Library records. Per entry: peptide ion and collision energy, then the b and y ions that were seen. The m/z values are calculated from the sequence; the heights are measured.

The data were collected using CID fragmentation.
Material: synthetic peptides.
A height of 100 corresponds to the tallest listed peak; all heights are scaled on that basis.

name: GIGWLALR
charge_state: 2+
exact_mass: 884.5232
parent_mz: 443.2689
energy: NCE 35
mz: [171.11, 175.12, 228.13, 236.67, 288.20, 329.71, 358.22, 359.24, 414.21, 414.76, 472.32, 527.30, 598.33, 658.40, 711.42, 715.42, 828.51]
rel_int: [22.7, 5.3, 6.0, 0.1, 13.0, 2.9, 9.9, 43.9, 44.4, 44.4, 85.5, 26.3, 10.0, 12.7, 7.0, 100.0, 0.1]
label: ["b2", "y1", "b3", "y4++", "y2", "y5++", "y6++", "y3", "b4", "y7++", "y4", "b5", "b6", "y5", "b7", "y6", "y7"]

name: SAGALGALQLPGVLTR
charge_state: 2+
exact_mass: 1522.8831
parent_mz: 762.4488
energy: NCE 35
mz: [216.10, 276.17, 287.14, 389.25, 400.22, 442.27, 457.24, 488.32, 528.28, 534.33, 545.34, 562.84, 619.39, 641.36, 642.39, 654.90, 683.41, 718.93, 755.48, 769.42, 882.50, 883.54, 979.56, 996.62, 1036.58, 1067.66, 1124.68, 1135.65, 1237.76, 1248.73, 1349.78, 1365.82]
rel_int: [0.2, 2.3, 1.9, 13.1, 5.4, 0.1, 1.4, 1.4, 7.9, 0.1, 3.6, 0.1, 6.9, 14.6, 100.0, 0.9, 2.8, 0.1, 32.0, 3.5, 55.3, 52.2, 3.5, 26.9, 0.8, 10.1, 27.1, 15.7, 4.1, 4.6, 1.5, 0.1]
label: ["b3", "y2", "b4", "y3", "b5", "y8++", "b6", "y4", "b7", "y10++", "y5", "y11++", "y12++", "b8", "y6", "y13++", "y14++", "y15++", "y7", "b9", "b10", "y8", "b11", "y9", "b12", "y10", "y11", "b13", "y12", "b14", "b15", "y14"]

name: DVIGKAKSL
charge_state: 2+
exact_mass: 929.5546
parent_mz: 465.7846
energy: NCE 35
mz: [132.10, 215.10, 219.13, 257.16, 302.19, 328.19, 347.23, 356.72, 358.74, 385.21, 400.24, 408.27, 418.27, 513.30, 546.36, 584.34, 603.38, 712.44, 716.47, 799.47, 815.53]
rel_int: [1.8, 35.9, 14.0, 1.2, 1.6, 46.9, 5.9, 8.4, 100.0, 11.4, 99.1, 23.8, 9.9, 2.8, 7.3, 9.6, 54.0, 21.6, 49.7, 14.0, 1.1]
label: ["y1", "b2", "y2", "b5++", "y6++", "b3", "y3", "b7++", "y7++", "b4", "b8++", "y8++", "y4", "b5", "y5", "b6", "y6", "b7", "y7", "b8", "y8"]

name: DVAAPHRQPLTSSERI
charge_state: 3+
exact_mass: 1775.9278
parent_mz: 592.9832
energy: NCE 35
mz: [209.13, 215.10, 286.14, 288.20, 296.15, 296.16, 346.68, 357.18, 374.20, 403.22, 417.25, 438.23, 451.75, 454.23, 486.75, 504.28, 515.78, 543.30, 593.82, 593.83, 637.34, 662.36, 680.85, 692.36, 710.89, 745.37, 746.40, 747.39, 781.92, 805.44, 831.46, 875.45, 902.49, 972.50, 1030.55, 1085.59, 1186.63, 1186.65, 1323.71]
rel_int: [0.2, 10.1, 18.9, 2.1, 0.4, 0.4, 0.4, 7.7, 1.0, 0.2, 1.2, 8.5, 2.9, 1.1, 2.9, 3.1, 3.3, 9.3, 0.2, 0.2, 1.4, 7.1, 1.1, 15.9, 100.0, 2.0, 31.7, 7.3, 39.2, 2.1, 0.8, 3.3, 5.8, 0.1, 1.0, 0.2, 0.1, 0.1, 0.1]
label: ["y3++", "b2", "b3", "y2", "b6++", "y5++", "y6++", "b4", "b7++", "y7++", "y3", "b8++", "y8++", "b5", "b9++", "y4", "y9++", "b10++", "b11++", "y10++", "b12++", "y11++", "b13++", "y6", "y12++", "b14++", "y13++", "b7", "y14++", "y7", "y15++", "b8", "y8", "b9", "y9", "b10", "b11", "y10", "y11"]

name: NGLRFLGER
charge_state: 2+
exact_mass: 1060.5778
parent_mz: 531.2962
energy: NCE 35
mz: [172.07, 175.12, 221.13, 285.16, 304.16, 311.17, 351.21, 361.18, 379.72, 389.22, 441.26, 444.24, 445.76, 474.27, 474.27, 588.33, 621.34, 701.41, 758.43, 777.44, 887.47, 890.52, 947.54]
rel_int: [4.0, 41.0, 1.7, 10.8, 2.9, 1.4, 0.3, 23.5, 1.7, 4.8, 14.5, 0.6, 4.6, 28.4, 28.4, 4.0, 50.2, 23.7, 14.0, 1.5, 100.0, 0.2, 0.1]
label: ["b2", "y1", "b4++", "b3", "y2", "y5++", "b6++", "y3", "b7++", "y6++", "b4", "b8++", "y7++", "y4", "y8++", "b5", "y5", "b6", "b7", "y6", "b8", "y7", "y8"]

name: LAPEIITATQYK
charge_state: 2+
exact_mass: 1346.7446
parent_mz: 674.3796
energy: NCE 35
mz: [282.18, 310.18, 356.19, 411.22, 412.73, 438.23, 469.27, 524.31, 539.28, 582.32, 610.32, 617.84, 637.39, 711.37, 738.44, 809.48, 824.45, 910.52, 937.54, 1038.58, 1066.58, 1163.63, 1201.65, 1234.67]
rel_int: [0.1, 1.2, 0.1, 0.6, 0.3, 1.7, 0.5, 2.8, 6.5, 100.0, 4.5, 1.5, 4.3, 5.7, 2.4, 4.5, 4.9, 1.5, 2.1, 1.4, 0.4, 5.1, 1.1, 0.1]
label: ["b3", "y2", "y6++", "b4", "y7++", "y3", "y8++", "b5", "y4", "y10++", "y5", "y11++", "b6", "y6", "b7", "b8", "y7", "b9", "y8", "b10", "y9", "y10", "b11", "y11"]

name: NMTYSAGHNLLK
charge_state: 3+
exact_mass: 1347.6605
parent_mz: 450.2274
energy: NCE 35
mz: [147.11, 187.14, 244.17, 246.09, 260.20, 341.21, 347.14, 376.72, 420.24, 487.32, 488.70, 501.77, 510.20, 545.24, 552.30, 597.23, 601.78, 617.82, 624.38, 668.27, 681.40, 725.29, 752.44, 839.47, 862.35, 976.39, 1002.54, 1089.48]
rel_int: [1.5, 0.7, 0.9, 17.8, 1.2, 4.1, 3.5, 3.7, 7.1, 1.9, 1.6, 28.8, 0.3, 2.8, 100.0, 1.2, 3.2, 9.2, 2.9, 0.5, 0.9, 0.4, 1.6, 0.2, 0.1, 0.1, 0.1, 0.1]
label: ["y1", "y3++", "y4++", "b2", "y2", "y6++", "b3", "y7++", "y8++", "y4", "b9++", "y9++", "b4", "b10++", "y10++", "b5", "b11++", "y11++", "y5", "b6", "y6", "b7", "y7", "y8", "b8", "b9", "y9", "b10"]

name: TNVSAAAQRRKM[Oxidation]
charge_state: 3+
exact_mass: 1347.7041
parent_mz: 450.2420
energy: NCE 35
mz: [166.05, 216.10, 294.15, 315.17, 367.71, 402.20, 403.23, 438.75, 450.24, 450.25, 474.26, 517.78, 528.29, 544.27, 567.31, 592.34, 624.34]
rel_int: [2.1, 31.4, 0.6, 8.7, 2.5, 4.9, 7.7, 36.6, 7.1, 7.1, 51.1, 100.0, 0.7, 2.7, 88.1, 5.9, 14.4]
label: ["y1", "b2", "y2", "b3", "y5++", "b4", "y6++", "y7++", "b9++", "y3", "y8++", "y9++", "b10++", "b6", "y10++", "b11++", "y11++"]

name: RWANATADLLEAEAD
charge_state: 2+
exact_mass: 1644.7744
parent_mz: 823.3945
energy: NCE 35
mz: [334.12, 343.19, 386.20, 405.16, 414.22, 500.25, 528.27, 534.20, 556.80, 599.30, 621.32, 647.29, 656.84, 700.35, 721.36, 756.88, 760.37, 771.39, 875.40, 886.42, 946.44, 999.50, 1047.48, 1112.58, 1118.52, 1232.56, 1241.63, 1303.60, 1312.66, 1441.71, 1512.74]
rel_int: [3.6, 1.1, 0.3, 7.3, 4.2, 3.3, 3.3, 12.7, 5.9, 9.6, 20.8, 16.0, 25.8, 19.2, 100.0, 87.2, 11.4, 14.5, 4.7, 11.6, 3.8, 22.3, 4.8, 45.4, 2.7, 1.3, 36.2, 1.0, 18.9, 2.3, 0.2]
label: ["y3", "b2", "b7++", "y4", "b3", "b9++", "b4", "y5", "b10++", "b5", "b11++", "y6", "b12++", "b6", "b13++", "b14++", "y7", "b7", "y8", "b8", "y9", "b9", "y10", "b10", "y11", "y12", "b11", "y13", "b12", "b13", "b14"]